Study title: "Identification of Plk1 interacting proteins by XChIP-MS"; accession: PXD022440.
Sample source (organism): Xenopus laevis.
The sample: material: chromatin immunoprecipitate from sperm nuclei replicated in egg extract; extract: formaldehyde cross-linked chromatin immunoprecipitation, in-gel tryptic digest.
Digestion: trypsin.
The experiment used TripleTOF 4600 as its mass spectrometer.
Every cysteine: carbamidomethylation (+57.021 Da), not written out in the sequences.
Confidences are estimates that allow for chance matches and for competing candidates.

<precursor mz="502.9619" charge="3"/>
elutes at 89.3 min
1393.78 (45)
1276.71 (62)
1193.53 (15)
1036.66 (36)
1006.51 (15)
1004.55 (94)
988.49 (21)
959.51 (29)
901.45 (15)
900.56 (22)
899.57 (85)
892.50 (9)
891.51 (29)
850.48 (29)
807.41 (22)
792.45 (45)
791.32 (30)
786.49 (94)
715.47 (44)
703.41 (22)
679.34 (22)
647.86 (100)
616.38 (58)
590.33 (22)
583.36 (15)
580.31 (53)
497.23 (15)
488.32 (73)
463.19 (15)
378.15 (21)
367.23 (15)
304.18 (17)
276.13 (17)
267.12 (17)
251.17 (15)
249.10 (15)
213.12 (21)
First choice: IVEEHLAVQSLIR
Reliability: almost certain, 99%
Formula: C67H115N19O20 | Calculated mass: 1505.8566 Da | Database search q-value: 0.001 | Order not fixed by the main ion series: E3-H5, A7-V8, S10-R13
Peak assignments: y11++ at 647.86; y7 at 786.49; y8 at 899.57; y4 at 488.32; y11-H2O at 1276.71; y5 at 616.38; y12 at 1393.78; b8 at 891.51